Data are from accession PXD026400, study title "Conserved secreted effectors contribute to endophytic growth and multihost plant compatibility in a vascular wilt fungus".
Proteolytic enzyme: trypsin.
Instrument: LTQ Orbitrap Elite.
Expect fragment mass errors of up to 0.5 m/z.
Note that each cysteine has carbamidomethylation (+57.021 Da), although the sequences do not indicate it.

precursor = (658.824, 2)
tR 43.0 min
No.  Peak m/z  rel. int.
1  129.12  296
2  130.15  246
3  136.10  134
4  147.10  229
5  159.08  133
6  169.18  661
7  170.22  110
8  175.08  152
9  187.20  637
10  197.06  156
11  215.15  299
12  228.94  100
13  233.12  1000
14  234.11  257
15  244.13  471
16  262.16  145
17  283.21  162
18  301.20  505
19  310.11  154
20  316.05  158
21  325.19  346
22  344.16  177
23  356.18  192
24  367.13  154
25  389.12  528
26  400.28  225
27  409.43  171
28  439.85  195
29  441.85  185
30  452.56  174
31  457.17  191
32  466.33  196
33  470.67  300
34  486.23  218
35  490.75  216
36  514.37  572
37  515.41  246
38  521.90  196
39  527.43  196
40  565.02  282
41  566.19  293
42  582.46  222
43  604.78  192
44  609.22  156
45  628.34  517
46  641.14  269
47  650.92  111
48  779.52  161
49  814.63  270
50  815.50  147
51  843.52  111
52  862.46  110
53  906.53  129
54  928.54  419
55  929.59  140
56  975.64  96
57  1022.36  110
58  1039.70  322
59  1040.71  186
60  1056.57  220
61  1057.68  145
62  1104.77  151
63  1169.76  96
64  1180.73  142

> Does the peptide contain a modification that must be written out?
Yes (oxidation on M1).

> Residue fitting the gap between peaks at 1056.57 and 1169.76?
The difference is 113.19, which corresponds to leucine or isoleucine (L/I), residue mass 113.08.

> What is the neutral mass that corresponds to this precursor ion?
1315.633 Da. Working: subtract the proton mass 1.00728 from the m/z, then multiply by 2.

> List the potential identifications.
M(ox)LQNWNGGVGPK
Probability: 0.99

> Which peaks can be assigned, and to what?
129.12 (y1-H2O); 147.10 (y1); 159.08 (Imm-W); 233.12 (a2); 244.13 (y2); 283.21 (y3-H2O); 301.20 (y3); 389.12 (b3); 400.28 (y4); 457.17 (y5); 486.23 (b4-NH3); 514.37 (y6); 515.41 (y6 iso1); 628.34 (y7); 928.54 (y9); 929.59 (y9 iso1); 1056.57 (y10); 1057.68 (y10 iso1); 1169.76 (y11)

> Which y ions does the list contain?
y1, y2, y3, y4, y5, y6, y7, y9, y10 and y11.

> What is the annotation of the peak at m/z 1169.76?
m/z 1169.76 is y11: the last 11 residues (LQNWNGGVGPK), charge 1+.

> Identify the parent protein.
Secreted protein (FOXG_12378, A0A0J9VPX1), residues 219 to 230.